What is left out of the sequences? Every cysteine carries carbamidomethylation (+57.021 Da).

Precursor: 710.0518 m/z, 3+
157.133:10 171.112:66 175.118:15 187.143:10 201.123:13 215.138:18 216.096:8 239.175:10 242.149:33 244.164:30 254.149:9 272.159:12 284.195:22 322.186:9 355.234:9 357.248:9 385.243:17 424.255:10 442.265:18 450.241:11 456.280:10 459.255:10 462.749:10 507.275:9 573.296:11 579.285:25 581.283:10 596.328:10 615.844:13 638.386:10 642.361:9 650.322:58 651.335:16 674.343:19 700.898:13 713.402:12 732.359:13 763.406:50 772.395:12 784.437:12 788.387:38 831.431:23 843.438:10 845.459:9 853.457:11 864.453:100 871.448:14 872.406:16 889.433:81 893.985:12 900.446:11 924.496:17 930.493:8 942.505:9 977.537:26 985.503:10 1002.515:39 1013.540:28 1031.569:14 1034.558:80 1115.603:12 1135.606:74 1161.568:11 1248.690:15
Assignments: 244.16 y2 +PK | 459.26 y4 +SQ | 573.30 y5 +N | 674.34 y6 +T | 788.39 y7 +N | 889.43 y8 +T | 1002.52 y9 +I | 1115.60 y10 +L | 171.11 b2 +AV | 242.15 b3 +A | 355.23 b4 +I | 642.36 b6 +MK[+27.9949] | 713.40 b7 +A | 784.44 b8 +A | 942.51 b10 +SA | 1013.54 b11 +A | 507.28 b11^2 | 872.41 y8-17 | 853.46 b9-18 | 924.50 b10-18 | 462.75 b10-18^2 | 284.20 internal-VAI | 442.27 internal-LITN
Match: AVAIMK[+27.9949]AASAALITNTNSQPK
Match confidence: 0.90
PTMs: formylation on K6
Elemental formula: C91H158N26O30S
Calculated mass: 2127.1358 Da
Bonds covered: 15 of 20
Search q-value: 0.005
Neutral mass: 2127.134 Da
Residues whose order the peaks leave open: A1-V2, M5-K6, S9-A10, S18-Q19, P20-K21

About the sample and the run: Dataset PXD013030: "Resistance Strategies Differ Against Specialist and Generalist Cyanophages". Recorded for this sample: organism: Synechococcus; treatment: cyanophage infection. Digested with trypsin. Mass spectrometer Q Exactive, fragmentation HCD.